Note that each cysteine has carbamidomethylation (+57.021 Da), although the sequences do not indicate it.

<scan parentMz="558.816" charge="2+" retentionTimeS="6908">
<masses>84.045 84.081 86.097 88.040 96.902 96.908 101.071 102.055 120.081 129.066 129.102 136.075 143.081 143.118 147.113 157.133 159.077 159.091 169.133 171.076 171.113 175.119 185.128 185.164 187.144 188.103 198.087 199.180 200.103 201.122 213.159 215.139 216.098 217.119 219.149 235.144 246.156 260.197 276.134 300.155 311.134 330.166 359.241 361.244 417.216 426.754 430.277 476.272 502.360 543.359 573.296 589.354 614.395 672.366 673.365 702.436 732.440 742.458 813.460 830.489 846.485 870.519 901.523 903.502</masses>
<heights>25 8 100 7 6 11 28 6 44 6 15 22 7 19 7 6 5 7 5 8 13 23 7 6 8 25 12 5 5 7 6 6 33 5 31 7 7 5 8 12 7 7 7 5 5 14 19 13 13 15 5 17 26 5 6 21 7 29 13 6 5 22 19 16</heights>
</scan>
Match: NTAQILDTLK
Match confidence: confident, 99%
Molecular formula: C48H85N13O17
Share of listed intensity explained: 38%
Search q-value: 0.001
Observed mass: 1115.617 Da
Order not fixed by the main ion series: N1-T2
Fragment ions: 147.113 = y1, 260.197 = y2, 361.244 = y3, 476.272 = y4, 589.354 = y5, 702.436 = y6, 830.489 = y7, 216.098 = b2, 129.102 = y1-H2O, 198.087 = b2-H2O, 188.103 = a2, 330.166 = LDT internal, 84.045 = imm. Q-NH3, 84.081 = imm. K-NH3, 86.097 = imm. L/I, 88.040 = imm. D, 101.071 = imm. Q

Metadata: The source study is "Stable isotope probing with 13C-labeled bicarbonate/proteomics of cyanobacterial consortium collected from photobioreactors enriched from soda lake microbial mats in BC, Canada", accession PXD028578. organism=Phormidium sp. OSCR. Sample details: material: cell pellet; treatment: 13C-bicarbonate (2% 13C); setting: stirred photobioreactor, 16:8 h light:dark. The protease used was trypsin. Acquired on Q Exactive with HCD.